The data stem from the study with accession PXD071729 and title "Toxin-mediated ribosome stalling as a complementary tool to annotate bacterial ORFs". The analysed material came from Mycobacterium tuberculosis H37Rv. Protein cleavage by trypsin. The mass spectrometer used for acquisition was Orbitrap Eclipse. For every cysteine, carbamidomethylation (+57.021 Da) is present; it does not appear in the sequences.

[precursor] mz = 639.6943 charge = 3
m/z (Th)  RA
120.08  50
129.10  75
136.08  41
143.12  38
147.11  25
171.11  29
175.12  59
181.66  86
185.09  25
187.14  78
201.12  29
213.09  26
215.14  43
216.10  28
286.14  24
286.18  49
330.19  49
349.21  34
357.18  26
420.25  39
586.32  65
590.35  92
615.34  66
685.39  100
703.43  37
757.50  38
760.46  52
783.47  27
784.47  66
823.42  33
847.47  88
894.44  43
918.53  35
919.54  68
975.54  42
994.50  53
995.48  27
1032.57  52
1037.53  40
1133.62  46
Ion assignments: 147.11 y(1); 349.21 y(3); 420.25 y(4); 590.35 y(6); 703.43 y(7); 760.46 y(8); 918.53 y(10); 975.54 y(11); 1032.57 y(12); 1133.62 y(13); 586.32 b(6); 685.39 b(7); 784.47 b(8); 129.10 y(1)-H2O; 143.12 int. AV-CO; 171.11 int. AV; 201.12 int. VT; 216.10 int. TGG; 286.14 int. DAV; 286.18 int. LAT; 357.18 int. DAVA
Candidates, best first:
1. TKDAVAVVTGGASGLGLATTK, probability 99%
PTMs: none
Calculated monoisotopic mass: 1916.0579 Da
Error: +1.7 ppm
Bonds covered: 12 of 20
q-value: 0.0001
Source protein: Uncharacterized oxidoreductase Rv1144 (Rv1144, P9WGQ7)
Taxon: Mycobacterium tuberculosis